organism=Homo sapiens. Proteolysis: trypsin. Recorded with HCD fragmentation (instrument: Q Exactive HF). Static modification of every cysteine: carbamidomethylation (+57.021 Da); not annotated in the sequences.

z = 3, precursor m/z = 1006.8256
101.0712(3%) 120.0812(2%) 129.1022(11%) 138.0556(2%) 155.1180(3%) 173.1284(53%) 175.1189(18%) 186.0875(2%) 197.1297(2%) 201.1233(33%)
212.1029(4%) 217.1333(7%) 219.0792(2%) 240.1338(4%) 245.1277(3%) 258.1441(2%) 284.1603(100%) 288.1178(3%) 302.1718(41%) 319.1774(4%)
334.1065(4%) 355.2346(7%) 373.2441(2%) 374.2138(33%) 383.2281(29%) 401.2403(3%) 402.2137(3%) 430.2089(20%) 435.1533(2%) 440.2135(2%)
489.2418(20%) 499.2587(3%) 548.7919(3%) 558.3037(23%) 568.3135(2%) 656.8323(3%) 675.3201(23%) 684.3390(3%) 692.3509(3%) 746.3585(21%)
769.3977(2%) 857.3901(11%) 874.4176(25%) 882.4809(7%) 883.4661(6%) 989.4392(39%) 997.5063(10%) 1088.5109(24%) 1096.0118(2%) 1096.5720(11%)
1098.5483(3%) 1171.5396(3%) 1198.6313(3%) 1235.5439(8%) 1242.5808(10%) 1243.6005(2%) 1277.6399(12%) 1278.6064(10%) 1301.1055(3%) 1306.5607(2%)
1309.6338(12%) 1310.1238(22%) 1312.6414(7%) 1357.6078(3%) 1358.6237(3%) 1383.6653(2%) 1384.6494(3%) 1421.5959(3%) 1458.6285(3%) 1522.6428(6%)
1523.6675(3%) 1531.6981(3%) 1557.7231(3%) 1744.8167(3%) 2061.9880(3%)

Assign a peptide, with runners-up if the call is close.
SLTVPFGQKPNIDVTDAM[Oxidation]VDQAWDAQR
Chance of being right: 0.99

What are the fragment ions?
101.07 is imm Q, 120.08 is imm F, 173.13 is a2, 175.12 is y1, 186.09 is int. GQ, 197.13 is int. VP, 201.12 is b2, 212.10 is int. PN, 219.08 is int. AM[Oxidation], 245.13 is y4^2, 284.16 is b3-18, 288.12 is int. TDA, 302.17 is b3, 334.11 is int. DAM[Oxidation], 373.24 is a4, 374.21 is y3, 383.23 is b4-18, 401.24 is b4, 430.21 is int. PFGQ, 435.15 is int. TDAM[Oxidation], 440.21 is int. PNID, 489.24 is y4, 558.30 is int. PFGQK, 675.32 is y5, 746.36 is y6, 857.39 is y7-17, 874.42 is y7, 883.47 is b17-18^2, 989.44 is y8, 1088.51 is y9, 1235.54 is y10, 1242.58 is y11-64, 1301.11 is y23-17^2, 1309.63 is y23^2, 1357.61 is y12-64, 1421.60 is y12, 1522.64 is y13, 1557.72 is y14-64

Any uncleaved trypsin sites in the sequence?
None present.

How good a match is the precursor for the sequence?
Calc. m/z 1006.8257, error -0.1 ppm.

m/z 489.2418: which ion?
That's y4 at m/z 489.2418, in other words the last 4 residues (DAQR), charge 1+.

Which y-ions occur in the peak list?
y1, y3, y4, y5, y6, y7, y8, y9, y10, y12, y13 and y23.